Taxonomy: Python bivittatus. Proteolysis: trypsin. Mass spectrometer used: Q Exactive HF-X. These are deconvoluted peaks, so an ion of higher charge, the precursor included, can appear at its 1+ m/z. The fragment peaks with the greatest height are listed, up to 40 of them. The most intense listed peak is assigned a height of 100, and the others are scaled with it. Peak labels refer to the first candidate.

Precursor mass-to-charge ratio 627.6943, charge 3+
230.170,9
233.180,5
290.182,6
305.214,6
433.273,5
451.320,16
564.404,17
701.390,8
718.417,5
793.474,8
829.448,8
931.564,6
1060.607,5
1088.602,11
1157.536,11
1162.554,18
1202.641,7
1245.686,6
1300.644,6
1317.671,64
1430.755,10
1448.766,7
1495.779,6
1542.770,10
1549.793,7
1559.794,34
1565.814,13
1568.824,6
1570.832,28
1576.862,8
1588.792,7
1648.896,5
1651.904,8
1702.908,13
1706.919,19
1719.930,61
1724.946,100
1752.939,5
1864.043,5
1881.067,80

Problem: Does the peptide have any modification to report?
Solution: Yes. Reportable: a TMTpro tag on the N-terminus and a TMTpro tag on K10.

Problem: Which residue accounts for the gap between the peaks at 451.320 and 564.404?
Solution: The peaks are 113.084 apart, matching leucine or isoleucine (L/I) with residue mass 113.084.

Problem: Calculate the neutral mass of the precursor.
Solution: In daltons, 1880.061, from (m/z − 1.00728) × 3.

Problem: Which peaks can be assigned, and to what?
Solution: 451.320: y1 +K(tmtpro), 564.404: y2 +L, 793.474: y4 +ND, 433.273: b1 +(tmtpro)-Q, 718.417: b3 +RE, 1088.602: b6 +QLE, 1202.641: b7 +N, 1317.671: b8 +D, 1430.755: b9 +L, 701.390: b3-NH3, 829.448: b4-NH3, 1300.644: b8-NH3, 1060.607: a6, 1881.067: parent, 305.214: cleaved tag

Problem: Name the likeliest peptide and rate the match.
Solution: (tmtpro)-QREQLENDLK(tmtpro), secure, 99%